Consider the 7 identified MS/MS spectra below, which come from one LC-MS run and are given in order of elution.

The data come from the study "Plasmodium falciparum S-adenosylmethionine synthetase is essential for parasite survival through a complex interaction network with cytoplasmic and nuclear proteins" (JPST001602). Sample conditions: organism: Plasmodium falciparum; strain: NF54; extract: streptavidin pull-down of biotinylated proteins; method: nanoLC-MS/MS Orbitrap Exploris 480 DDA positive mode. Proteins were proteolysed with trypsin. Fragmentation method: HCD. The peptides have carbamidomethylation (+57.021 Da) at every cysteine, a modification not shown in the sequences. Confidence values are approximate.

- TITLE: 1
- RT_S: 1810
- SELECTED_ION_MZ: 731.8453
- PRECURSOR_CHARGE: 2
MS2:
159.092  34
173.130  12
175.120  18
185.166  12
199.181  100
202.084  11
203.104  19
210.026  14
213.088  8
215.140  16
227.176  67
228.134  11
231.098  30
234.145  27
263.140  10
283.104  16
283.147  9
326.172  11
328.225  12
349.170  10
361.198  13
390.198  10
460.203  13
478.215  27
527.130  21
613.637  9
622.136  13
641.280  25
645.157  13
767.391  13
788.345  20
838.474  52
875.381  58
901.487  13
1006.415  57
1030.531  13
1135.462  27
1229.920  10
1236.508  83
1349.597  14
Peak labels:
199.181: a2
203.104: int TE-CO
213.088: int TE-H2O
215.140: int LT
227.176: b2
231.098: int TE
234.145: y2
328.225: b3
349.170: y3
460.203: y4-H2O
478.215: y4
641.280: y5
788.345: y6
875.381: y7
1006.415: y8
1135.462: y9
1236.508: y10
1349.597: y11
Sequence: ILTEMSFYEDSK (0.99)
Mods: none
Monoisotopic mass: 1461.6697 Da
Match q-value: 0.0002

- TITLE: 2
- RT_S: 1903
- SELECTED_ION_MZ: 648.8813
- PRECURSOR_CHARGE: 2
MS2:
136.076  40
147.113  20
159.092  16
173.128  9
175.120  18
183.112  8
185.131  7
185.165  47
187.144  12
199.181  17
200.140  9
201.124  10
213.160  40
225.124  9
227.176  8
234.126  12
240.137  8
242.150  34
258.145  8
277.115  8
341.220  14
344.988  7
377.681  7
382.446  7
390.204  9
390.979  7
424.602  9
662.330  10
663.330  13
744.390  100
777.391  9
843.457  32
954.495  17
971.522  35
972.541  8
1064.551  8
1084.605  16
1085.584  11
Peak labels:
175.120: y1
185.165: a2
213.160: b2
242.150: int IQ
341.220: int VIQ
744.390: y6
843.457: y7
954.495: y8-NH3
971.522: y8
1084.605: y9
Sequence: LVIQVPEETIR (0.99)
Mods: none
Monoisotopic mass: 1295.7449 Da
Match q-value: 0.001

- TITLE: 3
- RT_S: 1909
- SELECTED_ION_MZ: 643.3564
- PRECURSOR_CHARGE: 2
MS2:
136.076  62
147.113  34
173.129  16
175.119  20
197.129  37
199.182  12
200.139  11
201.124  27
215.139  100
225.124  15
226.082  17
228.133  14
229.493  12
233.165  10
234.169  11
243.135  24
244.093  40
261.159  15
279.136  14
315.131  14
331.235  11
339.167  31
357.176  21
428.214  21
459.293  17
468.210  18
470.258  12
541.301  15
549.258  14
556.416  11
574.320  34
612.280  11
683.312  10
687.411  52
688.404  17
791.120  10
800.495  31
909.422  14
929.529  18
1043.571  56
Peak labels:
147.113: y1
200.139: int IN-CO
215.139: a2
225.124: b2-H2O
226.082: int NE-H2O
228.133: int IN
243.135: b2
244.093: int NE
315.131: int DQA
331.235: y3
339.167: b3-H2O
357.176: b3
428.214: int IDQA
459.293: y4
468.210: b4-H2O
470.258: int INEL
574.320: y5
687.411: y6
800.495: y7
929.529: y8
1043.571: y9
Sequence: EINELIDQAIK (0.99)
Mods: none
Monoisotopic mass: 1284.6925 Da
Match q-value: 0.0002

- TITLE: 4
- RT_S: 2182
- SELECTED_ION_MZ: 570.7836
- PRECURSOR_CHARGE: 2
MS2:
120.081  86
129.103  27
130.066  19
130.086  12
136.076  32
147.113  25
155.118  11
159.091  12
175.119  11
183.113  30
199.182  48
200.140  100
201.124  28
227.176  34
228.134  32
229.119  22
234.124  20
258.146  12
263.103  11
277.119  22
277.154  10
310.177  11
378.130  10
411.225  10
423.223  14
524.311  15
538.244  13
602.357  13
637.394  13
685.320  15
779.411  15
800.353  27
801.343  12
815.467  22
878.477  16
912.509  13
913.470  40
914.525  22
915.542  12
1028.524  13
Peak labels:
120.081: Imm-F
129.103: y1-H2O
130.086: y1-NH3
147.113: y1
200.140: a2
228.134: b2
258.146: y2-H2O
378.130: int DFD
423.223: y3
538.244: y4
685.320: y5
800.353: y6
Sequence: NLLDFDFEK (0.99)
Mods: none
Monoisotopic mass: 1139.5499 Da
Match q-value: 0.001
Likely interfering peptide: LDFEILTYK, charge 2, m/z 571.31; its peaks: b2 229.119, y2 310.177, y3 411.225, y4 524.311, y5 637.394, y8 1028.524

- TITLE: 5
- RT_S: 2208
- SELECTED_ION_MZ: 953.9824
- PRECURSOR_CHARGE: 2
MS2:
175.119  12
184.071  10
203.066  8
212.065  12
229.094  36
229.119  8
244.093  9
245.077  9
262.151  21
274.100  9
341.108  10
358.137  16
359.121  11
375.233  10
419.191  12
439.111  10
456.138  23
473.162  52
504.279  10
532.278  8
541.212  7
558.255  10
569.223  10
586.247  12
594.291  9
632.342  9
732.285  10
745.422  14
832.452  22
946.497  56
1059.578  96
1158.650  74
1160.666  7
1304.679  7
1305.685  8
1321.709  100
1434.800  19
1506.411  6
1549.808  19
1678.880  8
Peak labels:
175.119: y1
212.065: b2-NH3
229.094: b2
229.119: int DI
244.093: int NE
245.077: int ED
262.151: y2
341.108: b3-NH3
358.137: b3
359.121: int NED
375.233: y3
456.138: b4-NH3
473.162: b4
504.279: y4
558.255: a5
569.223: b5-NH3
586.247: b5
632.342: y5
732.285: b6-NH3
745.422: y6
832.452: y7
946.497: y8
1059.578: y9
1158.650: y10
1304.679: y11-NH3
1305.685: y11-NH3 M+1
1321.709: y11
1434.800: y12
1549.808: y13
1678.880: y14
Sequence: NNEDIYVLNSLQEISR (0.99)
Mods: none
Monoisotopic mass: 1905.9432 Da
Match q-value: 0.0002

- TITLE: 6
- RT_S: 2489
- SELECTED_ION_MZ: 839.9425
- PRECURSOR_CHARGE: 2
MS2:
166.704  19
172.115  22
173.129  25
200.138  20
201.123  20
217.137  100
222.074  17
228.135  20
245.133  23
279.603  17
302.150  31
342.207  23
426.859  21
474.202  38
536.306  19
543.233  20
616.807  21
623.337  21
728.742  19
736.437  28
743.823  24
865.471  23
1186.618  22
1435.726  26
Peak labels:
173.129: int LS-CO
200.138: int IN-CO
201.123: int LS
217.137: a2
228.135: int IN
245.133: b2
474.202: b4
536.306: y4
623.337: y5
736.437: y6
865.471: y7
Sequence: MINDINIELSFLEK (0.90)
Mods: none
Monoisotopic mass: 1677.8648 Da
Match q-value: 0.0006

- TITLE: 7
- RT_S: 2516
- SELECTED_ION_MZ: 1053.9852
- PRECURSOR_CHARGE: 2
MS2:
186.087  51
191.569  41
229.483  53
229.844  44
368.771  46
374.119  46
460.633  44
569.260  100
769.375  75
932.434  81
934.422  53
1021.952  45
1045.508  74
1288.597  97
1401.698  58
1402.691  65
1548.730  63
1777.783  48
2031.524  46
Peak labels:
186.087: b2
374.119: int DEE
569.260: y5
769.375: y7
932.434: y8
1045.508: y9
1288.597: y11
1401.698: y12
1402.691: y12 M+1
1548.730: y13
Sequence: NADEEFLNELYSLSGYDK (0.90)
Mods: none
Monoisotopic mass: 2105.9429 Da
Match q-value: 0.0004